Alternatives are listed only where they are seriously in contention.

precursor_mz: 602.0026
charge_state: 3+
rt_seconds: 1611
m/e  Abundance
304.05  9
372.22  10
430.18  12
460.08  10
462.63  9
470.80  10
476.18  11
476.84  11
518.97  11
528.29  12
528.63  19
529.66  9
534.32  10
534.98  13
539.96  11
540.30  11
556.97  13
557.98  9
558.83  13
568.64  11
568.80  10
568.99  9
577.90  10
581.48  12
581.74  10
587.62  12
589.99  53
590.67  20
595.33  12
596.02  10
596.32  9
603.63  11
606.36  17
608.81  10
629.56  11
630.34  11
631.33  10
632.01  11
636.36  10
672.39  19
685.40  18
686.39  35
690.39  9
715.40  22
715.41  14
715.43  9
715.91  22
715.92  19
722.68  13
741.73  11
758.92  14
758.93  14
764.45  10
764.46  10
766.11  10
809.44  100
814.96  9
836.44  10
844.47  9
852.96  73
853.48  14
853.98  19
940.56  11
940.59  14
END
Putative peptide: VSTSSMGTLPKQVKIVE [90%]
Chemical formula: C78H138N20O26S; Calculated monoisotopic mass: 1802.9812 Da; Precursor error: +2.6 ppm; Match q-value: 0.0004; Protein: Hydroxymethylglutaryl-CoA lyase, mitochondrial (Hmgcl, P38060); Residues: 21-37; Organism: Mus musculus; Residues the ladder does not order: S5-M6, G7-L9, P10-K11, Q12-E17
Annotated peaks:
| m/z | ion |
|---|---|
| 470.80 | y8^2 |
| 539.96 | y15^3 |
| 596.32 | precursor-17^3 |
| 606.36 | y11^2 |
| 715.41 | y13^2 |
| 715.43 | y6 |
| 715.91 | y13^2+i |
| 715.92 | y13^2+i |
| 758.92 | y14^2 |
| 809.44 | y15^2 |
| 844.47 | y16-17^2 |
| 852.96 | y16^2 |
| 940.59 | y8 |

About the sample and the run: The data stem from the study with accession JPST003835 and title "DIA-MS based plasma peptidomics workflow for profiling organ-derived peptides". The sample derives from Mus musculus. Undigested sample; no protease applied. Acquired on timsTOF HT.